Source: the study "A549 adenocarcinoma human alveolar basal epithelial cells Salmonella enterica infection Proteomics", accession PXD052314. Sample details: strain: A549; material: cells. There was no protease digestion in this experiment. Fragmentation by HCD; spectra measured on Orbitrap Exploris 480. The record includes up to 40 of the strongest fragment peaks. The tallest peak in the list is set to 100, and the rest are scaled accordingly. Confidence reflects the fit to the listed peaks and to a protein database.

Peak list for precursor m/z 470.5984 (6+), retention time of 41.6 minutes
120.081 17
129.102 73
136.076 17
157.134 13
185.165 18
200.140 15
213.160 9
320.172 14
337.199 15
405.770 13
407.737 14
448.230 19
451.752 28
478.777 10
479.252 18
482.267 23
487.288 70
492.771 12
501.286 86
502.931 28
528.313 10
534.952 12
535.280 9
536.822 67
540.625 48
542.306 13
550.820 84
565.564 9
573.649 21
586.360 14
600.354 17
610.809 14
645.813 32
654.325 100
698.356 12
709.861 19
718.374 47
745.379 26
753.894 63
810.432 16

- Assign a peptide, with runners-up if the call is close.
  RYQLQRGVVVLAKSYNEQRIRQN
Certainty: 99%
Also possible: n/a

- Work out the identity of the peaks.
  407.737 -> y6++; 610.809 -> y9++; 654.325 -> y10++; 718.374 -> y11++; 479.252 -> y11+++; 753.894 -> y12++; 502.931 -> y12+++; 810.432 -> y13++; 540.625 -> y13+++; 573.649 -> y14+++; 320.172 -> b2+; 448.230 -> b3+; 451.752 -> b7++; 501.286 -> b8++; 550.820 -> b9++; 600.354 -> b10++; 645.813 -> y10-NH3++; 709.861 -> y11-NH3++; 745.379 -> y12-NH3++; 492.771 -> b8-NH3++; 542.306 -> b9-NH3++; 185.165 -> internal-VL-CO; 200.140 -> internal-AK; 213.160 -> internal-VL; 136.076 -> imm. Y

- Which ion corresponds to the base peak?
  m/z 654.325 = y10++; the last 10 residues (SYNEQRIRQN), charge 2+.

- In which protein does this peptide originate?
  Aldo-keto reductase family 1 member C1 (AKR1C1, Q04828, Homo sapiens), residues 258 to 280; it is shared, with other genes numbering 2.

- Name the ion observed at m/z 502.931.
  For m/z 502.931, the assignment is y12+++: the last 12 residues (AKSYNEQRIRQN), charge 3+.

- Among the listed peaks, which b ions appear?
  b2, b3, b7, b8, b9 and b10.